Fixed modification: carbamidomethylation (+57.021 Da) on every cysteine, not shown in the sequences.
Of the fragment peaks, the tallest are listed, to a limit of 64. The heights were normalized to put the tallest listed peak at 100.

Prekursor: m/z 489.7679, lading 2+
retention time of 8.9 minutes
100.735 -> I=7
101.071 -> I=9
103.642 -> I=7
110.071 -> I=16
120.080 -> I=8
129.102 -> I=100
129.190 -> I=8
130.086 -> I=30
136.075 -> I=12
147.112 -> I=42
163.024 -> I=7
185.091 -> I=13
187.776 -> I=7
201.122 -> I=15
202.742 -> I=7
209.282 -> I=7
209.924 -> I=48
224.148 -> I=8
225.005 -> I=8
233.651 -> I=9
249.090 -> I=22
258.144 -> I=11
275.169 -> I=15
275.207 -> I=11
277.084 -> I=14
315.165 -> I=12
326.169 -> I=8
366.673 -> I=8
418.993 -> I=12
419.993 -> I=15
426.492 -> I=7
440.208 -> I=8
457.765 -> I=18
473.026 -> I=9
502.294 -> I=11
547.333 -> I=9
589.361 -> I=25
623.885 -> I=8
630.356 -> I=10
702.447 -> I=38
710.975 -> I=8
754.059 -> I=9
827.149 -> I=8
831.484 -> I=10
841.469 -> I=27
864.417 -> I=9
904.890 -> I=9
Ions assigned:
129.10  y1-H2O
130.09  y1-NH3
147.11  y1
249.09  a2
275.21  y2
277.08  b2
315.17  internal-INS
326.17  b3-CH4SO
457.77  p-CH4SO 2+
589.36  y5
702.45  y6
831.48  y7
Rank 1: M(+15.99)EINSLKK
Confidence in the match: almost certain, 99%
Modified residues: oxidation on M1
Mass error: -0.3 ppm
Share of listed intensity explained: 46%
Bonds covered: 5 of 7
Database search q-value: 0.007
Protein: Major antigen-like (LOC116302485, A0A6P8ILG1)
Residues: 1992-1999
Observed mass: 977.521 Da
Order not fixed by the main ion series: N4-L6

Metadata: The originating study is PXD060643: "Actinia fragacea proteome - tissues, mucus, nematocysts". The origin of the sample is Actinia fragacea. The sample: extract: SDT buffer protein extract, trypsin digest. The peptides result from digestion with trypsin. Data were collected on Q Exactive HF.